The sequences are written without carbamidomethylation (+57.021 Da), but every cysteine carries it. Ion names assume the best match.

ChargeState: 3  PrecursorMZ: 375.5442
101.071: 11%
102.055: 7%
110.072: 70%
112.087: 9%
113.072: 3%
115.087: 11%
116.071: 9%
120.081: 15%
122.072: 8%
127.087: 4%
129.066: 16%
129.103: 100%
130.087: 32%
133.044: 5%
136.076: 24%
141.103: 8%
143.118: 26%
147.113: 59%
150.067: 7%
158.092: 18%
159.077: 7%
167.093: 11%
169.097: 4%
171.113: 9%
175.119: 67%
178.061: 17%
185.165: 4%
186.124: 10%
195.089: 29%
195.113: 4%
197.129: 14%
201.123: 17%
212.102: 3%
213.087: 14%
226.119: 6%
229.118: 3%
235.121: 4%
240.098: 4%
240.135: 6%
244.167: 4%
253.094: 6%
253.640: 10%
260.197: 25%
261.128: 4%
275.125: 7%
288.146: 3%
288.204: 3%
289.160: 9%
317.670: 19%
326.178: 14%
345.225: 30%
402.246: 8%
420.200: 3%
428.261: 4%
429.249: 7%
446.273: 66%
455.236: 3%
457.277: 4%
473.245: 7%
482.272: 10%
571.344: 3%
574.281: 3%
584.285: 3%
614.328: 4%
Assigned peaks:
y1+ +R 175.119
y2+ +L 288.204
y3+ +G 345.225
y4+ +T 446.273
b2+ +GH 195.089
y1-NH3+ 158.092
y4-H2O+ 428.261
y4-NH3+ 429.249
b4-H2O+ 420.200
b5-NH3++ 275.125
a2+ 167.093
immonium Q 101.071
immonium H 110.072
immonium R-NH3 112.087
Call: GHKDQITGLR
Confidence: near certain, 99%
Runners-up: none found
Mods: none
Elemental formula: C47H81N17O15
Monoisotopic mass: 1123.6098 Da
Mass error: +0.9 ppm
Backbone bonds with an ion: 5 of 9
Stretches of unproven order: G1-H2, K3-I6

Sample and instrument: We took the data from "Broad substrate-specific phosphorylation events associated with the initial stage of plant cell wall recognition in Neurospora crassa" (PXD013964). Material from Neurospora crassa was analysed. The sample was digested using trypsin. Run on Q Exactive.